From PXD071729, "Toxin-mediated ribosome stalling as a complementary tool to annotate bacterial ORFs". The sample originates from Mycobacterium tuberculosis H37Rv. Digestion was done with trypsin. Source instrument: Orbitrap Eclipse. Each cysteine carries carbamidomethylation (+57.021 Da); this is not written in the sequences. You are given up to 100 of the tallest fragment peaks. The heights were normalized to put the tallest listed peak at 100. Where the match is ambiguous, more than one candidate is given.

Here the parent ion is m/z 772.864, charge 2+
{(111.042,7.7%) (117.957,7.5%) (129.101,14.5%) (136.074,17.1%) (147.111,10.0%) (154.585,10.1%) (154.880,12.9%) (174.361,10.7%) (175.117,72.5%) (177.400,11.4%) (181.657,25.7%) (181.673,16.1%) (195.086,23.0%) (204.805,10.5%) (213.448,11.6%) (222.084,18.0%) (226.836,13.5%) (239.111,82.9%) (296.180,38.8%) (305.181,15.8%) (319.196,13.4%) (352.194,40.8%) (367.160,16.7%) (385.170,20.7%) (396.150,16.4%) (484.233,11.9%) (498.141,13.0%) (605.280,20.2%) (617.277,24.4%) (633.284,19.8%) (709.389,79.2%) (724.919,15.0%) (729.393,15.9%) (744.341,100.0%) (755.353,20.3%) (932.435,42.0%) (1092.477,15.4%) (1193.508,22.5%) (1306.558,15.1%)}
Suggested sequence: THLTCPCGEAITGK 90%
Formula: C63H105N19O22S2
Monoisotopic mass: 1543.7123 Da
Intensity explained: 26%
Stretches of unproven order: T1-H2, P6-I11, T12-G13
Peak annotations: 129.101 y1-H2O+ | 147.111 y1+ | 239.111 b2+ | 305.181 y3+ | 352.194 b3+ | 932.435 y9+ | 1092.477 y10+ | 1193.508 y11+